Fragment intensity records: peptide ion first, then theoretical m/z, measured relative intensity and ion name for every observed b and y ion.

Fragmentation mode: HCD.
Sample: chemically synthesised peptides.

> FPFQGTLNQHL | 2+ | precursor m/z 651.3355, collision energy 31
245.128 89 b2
269.161 83 y2
392.197 17 b3
397.219 11 y3
511.262 28 y4
520.255 22 b4
577.801 76 y10^2
624.346 19 y5
725.394 12 y6
782.416 100 y7
910.474 33 y8
1033.510 36 b9
1057.542 87 y9

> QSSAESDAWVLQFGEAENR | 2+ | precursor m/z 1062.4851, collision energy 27
175.119 3 y1
216.098 8 b2
289.162 8 y2
303.130 3 b3
374.167 2 b4
418.204 5 y3
489.242 13 y4
503.210 5 b5
618.284 4 y5
675.306 30 y6
705.269 5 b7
776.306 8 b8
822.374 38 y7
950.433 37 y8
962.385 7 b9
1061.453 9 b10
1063.517 100 y9
1162.585 35 y10
1174.537 3 b11
1302.596 3 b12
1348.664 24 y11
1419.702 11 y12
1449.664 2 b13
1534.729 6 y13
1621.760 10 y14
1750.803 4 y15
1821.840 3 y16

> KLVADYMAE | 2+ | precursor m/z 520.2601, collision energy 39
148.060 100 y1
219.098 41 y2
242.186 4 b2
341.255 8 b3
350.138 11 y3
412.292 8 b4
527.319 13 b5
690.382 28 b6
821.423 10 b7

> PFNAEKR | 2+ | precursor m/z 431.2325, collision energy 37
175.119 100 y1
303.214 46 y2
503.294 20 y4
617.337 86 y5
764.405 86 y6

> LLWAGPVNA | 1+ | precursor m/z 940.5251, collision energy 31
204.098 62 y2
227.175 19 b2
303.166 11 y3
400.219 100 y4
413.255 39 b3
457.241 72 y5
484.292 31 b4
528.278 24 y6
541.313 23 b5
638.366 7 b6
714.357 17 y7
737.434 10 b7
851.477 2 b8

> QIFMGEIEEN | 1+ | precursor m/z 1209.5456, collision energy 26
262.103 14 y2
706.323 16 b6
819.407 9 b7
948.450 87 b8
1077.492 100 b9

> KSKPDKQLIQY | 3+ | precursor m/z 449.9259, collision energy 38
182.081 100 y1
216.134 28 b2
278.658 1 b5^2
310.140 5 y2
342.706 10 b6^2
344.229 12 b3
406.735 27 b7^2
463.277 26 b8^2
519.819 5 b9^2
536.308 1 y4
556.309 11 b5
566.822 1 y9^2
812.462 6 b7
925.547 6 b8
1038.631 1 b9

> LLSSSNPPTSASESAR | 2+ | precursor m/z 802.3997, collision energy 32
175.119 2 y1
227.175 10 b2
246.156 1 y2
314.207 4 b3
333.188 4 y3
401.239 1 b4
453.220 7 y9^2
462.231 2 y4
488.271 1 b5
501.746 55 y10^2
549.263 6 y5
558.768 1 y11^2
602.314 2 b6
620.300 4 y6
689.316 1 y14^2
699.367 1 b7
707.332 5 y7
808.380 4 y8
897.468 1 b9
905.432 26 y9
1002.485 100 y10
1116.528 14 y11
1203.560 7 y12
1290.592 5 y13
1377.624 9 y14

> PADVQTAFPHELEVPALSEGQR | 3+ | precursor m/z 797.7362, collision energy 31
169.097 24 b2
175.119 8 y1
284.124 39 b3
360.199 5 y3
383.193 21 b4
429.227 14 y8^2
489.242 3 y4
511.251 12 b5
532.762 8 b10^2
576.274 9 y5
597.283 19 b11^2
612.299 3 b6
653.825 12 b12^2
683.336 13 b7
689.358 6 y6
718.346 25 b13^2
732.876 10 y13^2
760.395 6 y7
767.880 8 b14^2
781.402 24 y14^2
830.404 8 b8
854.936 8 y15^2
857.448 100 y8
890.455 4 y16^2
940.979 10 y17^2
956.516 20 y9
1005.008 8 y18^2
1016.505 3 b19^2
1054.542 7 y19^2
1085.559 17 y10
1112.056 10 y20^2
1147.574 14 y21^2
1198.643 16 y11
1327.685 11 y12
1464.744 3 y13
1534.754 5 b14
1561.797 7 y14

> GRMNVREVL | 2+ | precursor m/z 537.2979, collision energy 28
132.102 44 y1
214.130 27 b2
231.170 21 y2
357.695 59 b6^2
422.216 100 b7^2
471.751 91 b8^2
615.382 13 y5
729.425 38 y6
860.466 100 y7

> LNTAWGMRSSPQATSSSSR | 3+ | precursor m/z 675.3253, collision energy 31
175.119 8 y1
228.134 22 b2
262.151 1 y2
329.182 13 b3
349.183 2 y3
400.219 3 b4
436.215 4 y4
460.725 8 y9^2
523.247 7 y5
624.295 12 y6
625.808 5 y12^2
643.320 6 b6
665.322 3 b12^2
691.328 6 y13^2
695.332 16 y7
719.839 69 y14^2
812.878 100 y15^2
823.390 5 y8
848.397 41 y16^2
898.921 49 y17^2
920.443 8 y9
955.942 16 y18^2
1094.507 3 y11
1104.526 3 b10

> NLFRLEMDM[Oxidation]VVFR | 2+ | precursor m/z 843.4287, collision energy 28
175.119 35 y1
322.187 5 y2
531.304 12 b4
633.305 6 b10^2
667.360 68 y5
773.430 9 b6
913.427 9 y7
1019.498 100 b8
1042.470 6 y8
1155.554 9 y9
1265.602 7 b10

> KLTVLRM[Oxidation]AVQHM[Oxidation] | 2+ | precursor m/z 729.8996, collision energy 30
166.053 92 y1
242.186 11 b2
303.112 100 y2
343.234 6 b3
431.171 19 y3
442.302 10 b4
530.239 7 y4
578.847 17 b10^2
609.310 22 y10^2
647.377 76 b11^2
711.488 9 b6
904.413 6 y7
929.560 6 b8
1017.497 8 y8
1028.629 38 b9
1116.565 8 y9
1156.687 62 b10